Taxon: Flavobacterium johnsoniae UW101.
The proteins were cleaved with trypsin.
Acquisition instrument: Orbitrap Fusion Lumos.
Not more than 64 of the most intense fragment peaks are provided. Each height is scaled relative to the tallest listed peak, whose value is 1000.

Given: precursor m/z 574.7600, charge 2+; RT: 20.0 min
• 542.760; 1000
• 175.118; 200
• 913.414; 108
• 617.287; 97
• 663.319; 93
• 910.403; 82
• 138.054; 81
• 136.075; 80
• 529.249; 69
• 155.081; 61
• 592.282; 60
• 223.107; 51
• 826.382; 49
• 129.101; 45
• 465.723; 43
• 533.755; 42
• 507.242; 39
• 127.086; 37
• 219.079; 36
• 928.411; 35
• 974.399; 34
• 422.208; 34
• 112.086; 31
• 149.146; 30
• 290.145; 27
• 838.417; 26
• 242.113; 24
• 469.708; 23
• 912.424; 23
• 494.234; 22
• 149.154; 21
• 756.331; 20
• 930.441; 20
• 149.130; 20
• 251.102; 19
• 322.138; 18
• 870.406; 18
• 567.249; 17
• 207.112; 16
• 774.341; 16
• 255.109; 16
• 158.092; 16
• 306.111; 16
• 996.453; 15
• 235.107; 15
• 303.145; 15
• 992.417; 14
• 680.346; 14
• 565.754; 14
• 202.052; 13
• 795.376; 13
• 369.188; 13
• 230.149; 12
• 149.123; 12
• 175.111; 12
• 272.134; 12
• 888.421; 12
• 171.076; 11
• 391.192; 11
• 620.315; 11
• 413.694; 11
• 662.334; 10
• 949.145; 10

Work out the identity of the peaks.
y1 +R 175.118
y2 +D 290.145
y5 +AYR 680.346
y6++ +Y 422.208
y7 +S 930.441
y7++ 465.723
b2 +AM(+15.99) 219.079
b3 +S 306.111
b8 974.399
y1-NH3 158.092
y2-H2O 272.134
y4-NH3 592.282
y5-H2O 662.334
y5-NH3 663.319
y6-NH3 826.382
y6-NH3++ 413.694
y7-H2O 912.424
y7-NH3 913.414
b2-CH4SO 155.081
b3-CH4SO 242.113
b7-CH4SO 795.376
b8-CH4SO 910.403
precursor-CH4SO++ 542.760
precursor-H2O++ 565.754
internal SYA 322.138
imm R-NH3 112.086
imm Y 136.075

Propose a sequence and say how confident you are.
{"AM(+15.99)SYAYRDR": "99%"}

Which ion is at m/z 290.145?
m/z 290.145 is y2: the last 2 residues (DR), charge 1+.

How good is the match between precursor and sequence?
-2.3 ppm, based on a calculated m/z of 574.7613.

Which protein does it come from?
Large ribosomal subunit protein bL20 (rplT, A5FP04), residues 42 to 50.